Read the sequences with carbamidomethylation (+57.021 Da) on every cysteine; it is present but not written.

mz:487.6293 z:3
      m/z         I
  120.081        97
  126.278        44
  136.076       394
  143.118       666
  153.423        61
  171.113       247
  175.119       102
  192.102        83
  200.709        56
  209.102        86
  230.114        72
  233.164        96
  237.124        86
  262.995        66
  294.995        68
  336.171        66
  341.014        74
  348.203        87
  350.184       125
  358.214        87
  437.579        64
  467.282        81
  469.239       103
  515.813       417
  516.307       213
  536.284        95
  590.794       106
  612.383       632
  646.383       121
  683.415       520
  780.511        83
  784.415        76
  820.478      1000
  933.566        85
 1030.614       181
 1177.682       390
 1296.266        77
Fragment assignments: y1 +R at 175.119, y5 at 612.383, y6 +A at 683.415, y7 +H at 820.478, y8 +L at 933.566, y8++ at 467.282, y9 +P at 1030.614, y9++ at 515.813, y10 +F at 1177.682, b2 +AV at 171.113, a2 at 143.118, internal-HA at 209.102, internal-PLH at 348.203, internal-LFP at 358.214, imm. F at 120.081
Possible identities:
#1 AVLFPLHAPVQLR (0.99)
Chemical formula: C70H113N19O15 | Calculated monoisotopic mass: 1459.8664 Da | Cleavages seen: 8 of 12 | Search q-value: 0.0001 | From protein: Probable ATP-dependent RNA helicase spindle-E (LOC113498636, A0A7E5W1P0) | Location: 1362-1374 | Stretches of unproven order: A1-V2, P9-L12

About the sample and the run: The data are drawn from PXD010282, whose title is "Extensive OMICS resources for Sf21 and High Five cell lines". The study covers Spodoptera frugiperda and Trichoplusia ni. Experimental condition: strain: High Five; material: cells; extract: tryptic peptides, high pH reversed-phase prefractionated; method: MaxQuant Andromeda peak list, HCD FTMS. Proteolysis: trypsin. Multiply charged fragments may be listed at their singly charged m/z, since the data were charge-deconvoluted.